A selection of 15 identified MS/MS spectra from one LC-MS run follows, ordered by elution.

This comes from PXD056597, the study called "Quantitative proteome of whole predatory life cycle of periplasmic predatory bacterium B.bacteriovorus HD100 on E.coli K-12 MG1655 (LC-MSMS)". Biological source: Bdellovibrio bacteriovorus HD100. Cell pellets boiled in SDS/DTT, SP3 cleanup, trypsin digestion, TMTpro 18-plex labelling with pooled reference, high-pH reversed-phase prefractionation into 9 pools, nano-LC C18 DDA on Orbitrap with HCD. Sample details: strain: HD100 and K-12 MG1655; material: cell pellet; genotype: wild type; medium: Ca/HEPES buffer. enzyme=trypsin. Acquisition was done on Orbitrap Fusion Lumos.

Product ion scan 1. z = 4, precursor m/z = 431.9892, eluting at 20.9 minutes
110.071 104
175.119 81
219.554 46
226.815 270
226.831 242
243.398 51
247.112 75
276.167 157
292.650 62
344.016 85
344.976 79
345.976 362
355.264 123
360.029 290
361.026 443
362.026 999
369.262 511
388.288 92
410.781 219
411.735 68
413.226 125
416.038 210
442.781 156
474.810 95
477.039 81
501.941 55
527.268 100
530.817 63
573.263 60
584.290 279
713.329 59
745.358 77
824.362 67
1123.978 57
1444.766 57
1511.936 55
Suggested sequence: (tmtpro)-K(tmtpro)M(ox)QEGNHTR (secure, 99%)
Molecular formula: C59[13C]14H123N19[15N]4O22S
Precursor error: -0.5 ppm
Matched intensity: 29%
Neutral mass: 1723.928 Da
Residues the ladder does not order: none
Annotated peaks: 110.071 is imm H | 175.119 is y1 | 276.167 is y2 | 292.650 is y5++ | 369.262 is b1++ | 413.226 is y3 | 442.781 is b2++ | 527.268 is y4 | 584.290 is y5 | 713.329 is y6 | 824.362 is y7-NH3

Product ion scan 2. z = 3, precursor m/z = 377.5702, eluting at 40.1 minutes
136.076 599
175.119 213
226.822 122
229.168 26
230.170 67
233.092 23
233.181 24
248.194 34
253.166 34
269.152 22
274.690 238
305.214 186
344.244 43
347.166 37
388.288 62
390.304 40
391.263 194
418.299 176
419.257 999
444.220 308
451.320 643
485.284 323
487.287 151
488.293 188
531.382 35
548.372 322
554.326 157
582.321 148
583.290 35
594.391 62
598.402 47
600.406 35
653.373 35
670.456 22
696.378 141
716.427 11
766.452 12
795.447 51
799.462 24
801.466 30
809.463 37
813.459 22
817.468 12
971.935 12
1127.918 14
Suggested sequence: (tmtpro)-LIRPGDR (probable, 95%)
Molecular formula: C43[13C]7H88N14[15N]2O13
Precursor error: -0.4 ppm
Matched intensity: 21%
Neutral mass: 1129.689 Da
Residues the ladder does not order: G5-D6
Annotated peaks: 175.119 is y1 | 305.214 is cleaved tag | 344.244 is b3++ | 347.166 is y3 | 390.304 is a1 | 418.299 is b1 | 444.220 is y4 | 531.382 is b2 | 583.290 is y5-NH3 | 670.456 is b3-NH3 | 696.378 is y6-NH3

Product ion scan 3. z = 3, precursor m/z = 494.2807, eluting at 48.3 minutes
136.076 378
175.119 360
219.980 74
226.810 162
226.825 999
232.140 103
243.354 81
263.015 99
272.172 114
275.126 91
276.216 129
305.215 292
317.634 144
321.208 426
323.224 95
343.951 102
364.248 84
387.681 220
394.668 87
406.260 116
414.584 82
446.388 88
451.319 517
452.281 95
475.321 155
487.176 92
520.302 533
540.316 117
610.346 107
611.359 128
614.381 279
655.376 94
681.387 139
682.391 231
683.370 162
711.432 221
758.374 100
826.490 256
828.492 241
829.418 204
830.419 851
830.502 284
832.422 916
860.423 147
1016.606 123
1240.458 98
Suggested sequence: (tmtpro)-TNYSPYK(tmtpro) (secure, 98%)
Molecular formula: C56[13C]14H107N11[15N]4O19
Precursor error: -1.1 ppm
Matched intensity: 25%
Neutral mass: 1479.820 Da
Residues the ladder does not order: none
Annotated peaks: 136.076 is imm Y | 305.215 is cleaved tag | 406.260 is b1 | 451.319 is y1 | 520.302 is b2 | 614.381 is y2 | 655.376 is a3 | 683.370 is b3 | 711.432 is y3

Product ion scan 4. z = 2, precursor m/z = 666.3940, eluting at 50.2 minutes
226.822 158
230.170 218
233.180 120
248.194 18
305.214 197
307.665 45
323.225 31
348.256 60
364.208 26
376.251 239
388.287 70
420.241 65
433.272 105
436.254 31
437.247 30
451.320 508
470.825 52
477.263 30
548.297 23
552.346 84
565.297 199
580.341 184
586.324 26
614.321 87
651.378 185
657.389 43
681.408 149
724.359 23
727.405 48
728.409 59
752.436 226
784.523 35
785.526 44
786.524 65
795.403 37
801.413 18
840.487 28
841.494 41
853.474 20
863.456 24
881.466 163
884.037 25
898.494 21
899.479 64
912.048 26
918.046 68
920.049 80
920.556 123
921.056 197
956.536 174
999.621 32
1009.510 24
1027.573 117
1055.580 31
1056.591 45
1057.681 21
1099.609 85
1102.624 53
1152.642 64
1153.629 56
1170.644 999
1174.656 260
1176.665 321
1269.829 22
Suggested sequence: (tmtpro)-AGFATEK(tmtpro) (secure, 99%)
Molecular formula: C48[13C]14H100N10[15N]4O17
Precursor error: -0.6 ppm
Matched intensity: 32%
Neutral mass: 1330.773 Da
Residues the ladder does not order: T5-E6
Annotated peaks: 305.214 is cleaved tag | 348.256 is a1 | 376.251 is b1 | 433.272 is b2 | 451.320 is y1 | 552.346 is a3 | 580.341 is b3 | 651.378 is b4 | 657.389 is precursor-H2O++ | 681.408 is y3 | 853.474 is a6 | 863.456 is b6-H2O | 881.466 is b6 | 956.536 is y6

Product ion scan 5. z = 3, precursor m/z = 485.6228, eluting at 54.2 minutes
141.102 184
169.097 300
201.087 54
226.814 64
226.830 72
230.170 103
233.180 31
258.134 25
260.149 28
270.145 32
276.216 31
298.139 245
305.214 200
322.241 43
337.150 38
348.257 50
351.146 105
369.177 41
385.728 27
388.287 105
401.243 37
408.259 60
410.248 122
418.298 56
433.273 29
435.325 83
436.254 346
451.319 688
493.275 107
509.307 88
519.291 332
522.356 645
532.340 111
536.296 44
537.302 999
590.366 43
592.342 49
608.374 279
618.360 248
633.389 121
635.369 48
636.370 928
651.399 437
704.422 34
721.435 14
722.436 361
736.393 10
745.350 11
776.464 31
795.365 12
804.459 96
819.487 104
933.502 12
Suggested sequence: (tmtpro)-MTVPAEAK(tmtpro) (secure, 99%)
Molecular formula: C52[13C]14H113N11[15N]4O18S
Precursor error: +0.4 ppm
Matched intensity: 84%
Neutral mass: 1453.847 Da
Residues the ladder does not order: none
Annotated peaks: 141.102 is internal PA-CO | 169.097 is internal PA | 201.087 is internal AE | 298.139 is internal PAE | 305.214 is cleaved tag | 369.177 is internal PAEA | 401.243 is y5-H2O++ | 408.259 is a1 | 410.248 is y5++ | 436.254 is b1 | 451.319 is y1 | 509.307 is a2 | 519.291 is b2-H2O | 522.356 is y2 | 537.302 is b2 | 608.374 is a3 | 618.360 is b3-H2O | 633.389 is y3-H2O | 636.370 is b3 | 651.399 is y3 | 704.422 is y4-H2O | 722.436 is y4 | 776.464 is a5 | 804.459 is b5 | 819.487 is y5 | 933.502 is b6

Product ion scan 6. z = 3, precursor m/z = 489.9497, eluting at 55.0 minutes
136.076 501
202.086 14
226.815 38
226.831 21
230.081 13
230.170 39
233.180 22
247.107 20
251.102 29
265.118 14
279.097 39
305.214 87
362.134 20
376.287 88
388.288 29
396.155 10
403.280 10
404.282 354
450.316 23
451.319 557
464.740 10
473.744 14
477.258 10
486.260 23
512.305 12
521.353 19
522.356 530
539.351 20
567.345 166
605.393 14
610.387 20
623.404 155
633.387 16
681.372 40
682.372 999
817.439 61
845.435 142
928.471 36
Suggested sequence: (tmtpro)-VYDYTAK(tmtpro) (secure, 99%)
Molecular formula: C56[13C]14H108N10[15N]4O19
Precursor error: +0.4 ppm
Matched intensity: 90%
Neutral mass: 1466.827 Da
Residues the ladder does not order: none
Annotated peaks: 136.076 is imm Y | 247.107 is internal YT-H2O | 251.102 is internal YD-CO | 265.118 is internal YT | 279.097 is internal YD | 305.214 is cleaved tag | 376.287 is a1 | 404.282 is b1 | 451.319 is y1 | 522.356 is y2 | 539.351 is a2 | 567.345 is b2 | 605.393 is y3-H2O | 623.404 is y3 | 682.372 is b3 | 817.439 is a4 | 845.435 is b4 | 928.471 is b5-H2O

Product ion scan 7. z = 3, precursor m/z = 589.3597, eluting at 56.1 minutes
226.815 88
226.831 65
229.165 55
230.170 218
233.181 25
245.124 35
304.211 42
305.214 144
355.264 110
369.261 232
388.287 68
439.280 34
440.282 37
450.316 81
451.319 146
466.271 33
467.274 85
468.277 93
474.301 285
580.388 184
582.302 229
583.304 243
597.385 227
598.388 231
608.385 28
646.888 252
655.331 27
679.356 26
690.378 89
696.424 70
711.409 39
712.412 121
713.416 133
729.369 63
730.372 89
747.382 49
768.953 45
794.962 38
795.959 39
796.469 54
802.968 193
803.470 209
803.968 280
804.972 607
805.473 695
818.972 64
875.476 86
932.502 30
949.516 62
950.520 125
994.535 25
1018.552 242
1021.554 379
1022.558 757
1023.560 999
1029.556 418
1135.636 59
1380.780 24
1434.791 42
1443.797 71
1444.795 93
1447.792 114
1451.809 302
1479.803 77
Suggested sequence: (tmtpro)-K(tmtpro)PIETDVLSR (probable, 90%)
Molecular formula: C66[13C]14H138N16[15N]4O23
Precursor error: -1.2 ppm
Matched intensity: 15%
Neutral mass: 1765.057 Da
Residues the ladder does not order: I3-E4, T5-D6, L8-R10
Annotated peaks: 245.124 is y2-NH3 | 305.214 is cleaved tag | 369.261 is b1++ | 474.301 is y4 | 646.888 is b6++ | 690.378 is y6 | 696.424 is b7++ | 932.502 is y8 | 1029.556 is y9

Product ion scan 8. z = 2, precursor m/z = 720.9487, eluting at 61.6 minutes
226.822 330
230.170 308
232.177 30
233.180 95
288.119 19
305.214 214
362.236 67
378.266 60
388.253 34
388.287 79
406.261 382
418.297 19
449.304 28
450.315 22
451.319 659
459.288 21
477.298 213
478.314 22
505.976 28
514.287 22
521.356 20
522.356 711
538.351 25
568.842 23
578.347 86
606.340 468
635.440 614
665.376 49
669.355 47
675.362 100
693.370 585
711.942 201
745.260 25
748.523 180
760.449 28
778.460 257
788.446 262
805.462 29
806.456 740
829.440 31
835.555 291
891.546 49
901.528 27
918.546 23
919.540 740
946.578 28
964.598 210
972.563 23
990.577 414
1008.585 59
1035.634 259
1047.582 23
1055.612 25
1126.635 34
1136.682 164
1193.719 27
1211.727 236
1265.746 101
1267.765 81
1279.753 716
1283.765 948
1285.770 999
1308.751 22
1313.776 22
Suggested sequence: (tmtpro)-TAESILAK(tmtpro) (secure, 99%)
Molecular formula: C52[13C]14H115N11[15N]4O19
Precursor error: -1.1 ppm
Matched intensity: 62%
Neutral mass: 1439.883 Da
Residues the ladder does not order: none
Annotated peaks: 288.119 is internal AES | 305.214 is cleaved tag | 378.266 is a1 | 406.261 is b1 | 449.304 is a2 | 451.319 is y1 | 459.288 is b2-H2O | 477.298 is b2 | 522.356 is y2 | 578.347 is a3 | 606.340 is b3 | 635.440 is y3 | 665.376 is a4 | 675.362 is b4-H2O | 693.370 is b4 | 711.942 is precursor-H2O++ | 748.523 is y4 | 778.460 is a5 | 788.446 is b5-H2O | 806.456 is b5 | 835.555 is y5 | 891.546 is a6 | 901.528 is b6-H2O | 919.540 is b6 | 946.578 is y6-H2O | 964.598 is y6 | 972.563 is b7-H2O | 990.577 is b7 | 1035.634 is y7

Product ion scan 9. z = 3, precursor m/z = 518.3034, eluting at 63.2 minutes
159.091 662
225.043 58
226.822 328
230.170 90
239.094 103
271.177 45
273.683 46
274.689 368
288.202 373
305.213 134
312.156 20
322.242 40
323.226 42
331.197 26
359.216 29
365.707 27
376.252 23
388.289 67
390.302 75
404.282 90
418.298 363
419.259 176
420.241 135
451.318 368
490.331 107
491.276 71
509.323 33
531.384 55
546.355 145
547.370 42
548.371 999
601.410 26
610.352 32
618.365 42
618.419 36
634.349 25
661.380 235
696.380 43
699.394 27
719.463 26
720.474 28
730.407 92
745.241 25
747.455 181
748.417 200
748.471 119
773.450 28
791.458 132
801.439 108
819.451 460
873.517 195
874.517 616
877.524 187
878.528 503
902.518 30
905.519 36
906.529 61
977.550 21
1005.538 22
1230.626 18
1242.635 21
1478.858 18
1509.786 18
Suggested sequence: (tmtpro)-IQDSAWPK(tmtpro) (secure, 99%)
Molecular formula: C59[13C]14H115N13[15N]4O19
Precursor error: -1.4 ppm
Matched intensity: 50%
Neutral mass: 1551.888 Da
Residues the ladder does not order: none
Annotated peaks: 159.091 is imm W | 274.689 is y2++ | 305.213 is cleaved tag | 359.216 is y3-NH3++ | 390.302 is a1 | 418.298 is b1 | 451.318 is y1 | 546.355 is b2 | 548.371 is y2 | 661.380 is b3 | 730.407 is b4-H2O | 748.417 is b4 | 791.458 is a5 | 801.439 is b5-H2O | 819.451 is b5 | 1005.538 is b6

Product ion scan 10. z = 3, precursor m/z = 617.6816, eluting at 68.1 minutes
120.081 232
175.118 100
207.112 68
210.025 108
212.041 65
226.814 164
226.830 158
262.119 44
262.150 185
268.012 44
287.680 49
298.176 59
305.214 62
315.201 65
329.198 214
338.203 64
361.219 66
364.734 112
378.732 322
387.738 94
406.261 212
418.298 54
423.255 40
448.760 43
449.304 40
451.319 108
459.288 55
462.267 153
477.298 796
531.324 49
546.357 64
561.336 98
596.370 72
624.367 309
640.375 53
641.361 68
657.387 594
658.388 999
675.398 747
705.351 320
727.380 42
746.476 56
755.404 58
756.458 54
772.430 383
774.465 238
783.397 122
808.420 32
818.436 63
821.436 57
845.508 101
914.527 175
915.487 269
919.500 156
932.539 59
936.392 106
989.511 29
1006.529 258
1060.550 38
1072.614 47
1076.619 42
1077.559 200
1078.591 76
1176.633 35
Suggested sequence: (tmtpro)-TAPTVASFNPVTSVR (secure, 99%)
Molecular formula: C76[13C]7H136N20[15N]2O25
Precursor error: +0.4 ppm
Matched intensity: 63%
Neutral mass: 1850.023 Da
Residues the ladder does not order: P3-T4, S13-V14
Annotated peaks: 120.081 is imm F | 175.118 is y1 | 262.119 is internal FN | 298.176 is internal PTV | 305.214 is cleaved tag | 361.219 is y3 | 406.261 is b1 | 449.304 is a2 | 459.288 is b2-H2O | 462.267 is y4 | 477.298 is b2 | 546.357 is a3 | 561.336 is y5 | 640.375 is y6-H2O | 641.361 is y6-NH3 | 657.387 is b4-H2O | 658.388 is y6 | 675.398 is b4 | 746.476 is a5 | 755.404 is y7-NH3 | 756.458 is b5-H2O | 772.430 is y7 | 774.465 is b5 | 845.508 is b6 | 914.527 is b7-H2O | 919.500 is y8 | 932.539 is b7 | 989.511 is y9-NH3 | 1006.529 is y9 | 1077.559 is y10 | 1176.633 is y11

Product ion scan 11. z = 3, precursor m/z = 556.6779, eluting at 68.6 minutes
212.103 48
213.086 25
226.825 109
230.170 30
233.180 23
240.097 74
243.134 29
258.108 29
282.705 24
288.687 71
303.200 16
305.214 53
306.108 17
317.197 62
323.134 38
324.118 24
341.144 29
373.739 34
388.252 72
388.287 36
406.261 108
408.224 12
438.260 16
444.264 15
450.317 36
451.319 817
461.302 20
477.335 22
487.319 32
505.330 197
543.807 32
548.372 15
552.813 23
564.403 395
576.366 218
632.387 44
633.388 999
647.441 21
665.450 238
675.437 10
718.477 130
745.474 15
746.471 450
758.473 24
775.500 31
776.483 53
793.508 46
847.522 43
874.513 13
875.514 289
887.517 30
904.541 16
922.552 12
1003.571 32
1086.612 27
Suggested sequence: (tmtpro)-TVAGLEQTLK(tmtpro) (secure, 99%)
Molecular formula: C62[13C]14H132N14[15N]4O22
Precursor error: +0.2 ppm
Matched intensity: 84%
Neutral mass: 1667.012 Da
Residues the ladder does not order: none
Annotated peaks: 240.097 is internal EQ-H2O | 243.134 is internal LE | 258.108 is internal EQ | 282.705 is y2++ | 305.214 is cleaved tag | 388.252 is y4-H2O++ | 406.261 is b1 | 451.319 is y1 | 477.335 is a2 | 487.319 is b2-H2O | 505.330 is b2 | 548.372 is a3 | 564.403 is y2 | 576.366 is b3 | 633.388 is b4 | 647.441 is y3-H2O | 665.450 is y3 | 718.477 is a5 | 746.471 is b5 | 775.500 is y4-H2O | 776.483 is y4-NH3 | 793.508 is y4 | 847.522 is a6 | 875.514 is b6 | 904.541 is y5-H2O | 922.552 is y5 | 1003.571 is b7 | 1086.612 is b8-H2O

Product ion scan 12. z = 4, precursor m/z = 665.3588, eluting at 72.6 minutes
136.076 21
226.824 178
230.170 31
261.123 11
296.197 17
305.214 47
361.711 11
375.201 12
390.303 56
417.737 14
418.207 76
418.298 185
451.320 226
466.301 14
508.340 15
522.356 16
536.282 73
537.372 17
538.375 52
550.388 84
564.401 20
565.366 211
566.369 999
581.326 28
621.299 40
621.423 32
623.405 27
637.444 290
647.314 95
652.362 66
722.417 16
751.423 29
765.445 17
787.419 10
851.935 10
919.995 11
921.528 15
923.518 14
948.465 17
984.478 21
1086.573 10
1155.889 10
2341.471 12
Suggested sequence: (tmtpro)-FEAISAYPIHGM(ox)EEAAGIK(tmtpro) (probable, 90%)
Molecular formula: C108[13C]14H190N24[15N]4O35S
Precursor error: +1.5 ppm
Matched intensity: 16%
Neutral mass: 2657.406 Da
Residues the ladder does not order: F1-E2, S5-A6, P8-E14
Annotated peaks: 136.076 is imm Y | 305.214 is cleaved tag | 451.320 is y1 | 564.401 is y2 | 581.326 is b2 | 621.423 is y3 | 652.362 is b3 | 765.445 is b4 | 923.518 is b6 | 948.465 is b14++ | 1086.573 is b7

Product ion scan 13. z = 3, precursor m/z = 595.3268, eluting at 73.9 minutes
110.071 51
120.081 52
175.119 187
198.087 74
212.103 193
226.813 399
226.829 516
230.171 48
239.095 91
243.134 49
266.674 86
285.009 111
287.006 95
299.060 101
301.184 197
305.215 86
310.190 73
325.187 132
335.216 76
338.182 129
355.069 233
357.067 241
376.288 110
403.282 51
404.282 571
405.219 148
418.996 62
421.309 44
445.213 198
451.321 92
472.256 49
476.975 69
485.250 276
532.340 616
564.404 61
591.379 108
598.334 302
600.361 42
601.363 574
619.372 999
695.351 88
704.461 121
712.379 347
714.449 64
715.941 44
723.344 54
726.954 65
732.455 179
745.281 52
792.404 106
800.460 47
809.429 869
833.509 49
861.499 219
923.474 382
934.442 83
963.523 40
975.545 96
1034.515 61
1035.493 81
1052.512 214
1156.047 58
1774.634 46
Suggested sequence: (tmtpro)-VQSLENPNLFYR (secure, 99%)
Molecular formula: C75[13C]7H127N19[15N]2O23
Precursor error: -0.2 ppm
Matched intensity: 68%
Neutral mass: 1782.959 Da
Residues the ladder does not order: none
Annotated peaks: 120.081 is imm F | 175.119 is y1 | 212.103 is internal NP | 243.134 is internal LE | 305.215 is cleaved tag | 325.187 is internal PNL | 338.182 is y2 | 376.288 is a1 | 404.282 is b1 | 405.219 is y6++ | 472.256 is internal PNLF | 485.250 is y3 | 532.340 is b2 | 591.379 is a3 | 598.334 is y4 | 601.363 is b3-H2O | 619.372 is b3 | 695.351 is y5-NH3 | 704.461 is a4 | 712.379 is y5 | 714.449 is b4-H2O | 732.455 is b4 | 792.404 is y6-NH3 | 809.429 is y6 | 833.509 is a5 | 861.499 is b5 | 923.474 is y7 | 975.545 is b6 | 1035.493 is y8-NH3 | 1052.512 is y8

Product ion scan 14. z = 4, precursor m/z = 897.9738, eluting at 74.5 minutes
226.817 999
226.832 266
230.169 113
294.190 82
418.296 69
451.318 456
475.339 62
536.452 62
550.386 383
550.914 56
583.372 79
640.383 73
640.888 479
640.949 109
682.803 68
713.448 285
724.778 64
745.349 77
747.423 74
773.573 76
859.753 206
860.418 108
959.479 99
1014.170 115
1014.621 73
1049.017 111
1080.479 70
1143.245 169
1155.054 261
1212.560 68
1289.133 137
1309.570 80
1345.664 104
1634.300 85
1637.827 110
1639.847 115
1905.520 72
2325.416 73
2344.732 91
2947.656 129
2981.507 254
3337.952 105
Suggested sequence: (tmtpro)-IK(tmtpro)VTDDPDYNRGGYGSDDLWYVK(tmtpro) (probable, 90%)
Molecular formula: C144[13C]21H249N33[15N]6O49
Precursor error: -1.6 ppm
Matched intensity: 43%
Neutral mass: 3587.866 Da
Residues the ladder does not order: K2-V3, T4-D5, P7-D8, Y9-D18
Annotated peaks: 418.296 is b1 | 451.318 is y1 | 475.339 is b3++ | 550.386 is y2 | 583.372 is b5++ | 640.888 is b6++ | 713.448 is y3 | 859.753 is b18+++ | 959.479 is b20+++ | 1049.017 is y15++ | 1155.054 is y17++ | 1212.560 is y18++ | 1289.133 is b18++ | 1345.664 is b19++

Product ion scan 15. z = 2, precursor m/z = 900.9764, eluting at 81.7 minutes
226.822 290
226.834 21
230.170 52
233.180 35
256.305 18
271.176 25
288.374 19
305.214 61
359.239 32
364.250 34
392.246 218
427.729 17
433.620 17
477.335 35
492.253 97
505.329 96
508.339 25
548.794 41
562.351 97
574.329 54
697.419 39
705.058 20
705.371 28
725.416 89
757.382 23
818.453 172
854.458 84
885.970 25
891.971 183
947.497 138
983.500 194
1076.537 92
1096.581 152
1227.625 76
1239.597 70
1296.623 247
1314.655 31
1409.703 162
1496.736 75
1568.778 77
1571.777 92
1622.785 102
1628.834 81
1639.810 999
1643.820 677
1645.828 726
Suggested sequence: (tmtpro)-SLGYEELMSQALR (secure, 99%)
Molecular formula: C72[13C]7H130N18[15N]2O25S
Precursor error: -1.7 ppm
Matched intensity: 42%
Neutral mass: 1799.938 Da
Residues the ladder does not order: A11-R13
Annotated peaks: 271.176 is y2-NH3 | 305.214 is cleaved tag | 359.239 is y3 | 364.250 is a1 | 392.246 is b1 | 477.335 is a2 | 505.329 is b2 | 562.351 is b3 | 574.329 is y5 | 697.419 is a4 | 705.371 is y6 | 725.416 is b4 | 818.453 is y7 | 854.458 is b5 | 891.971 is precursor-H2O++ | 947.497 is y8 | 983.500 is b6 | 1076.537 is y9 | 1096.581 is b7 | 1227.625 is b8 | 1239.597 is y10 | 1296.623 is y11 | 1314.655 is b9 | 1409.703 is y12 | 1496.736 is b11-NH3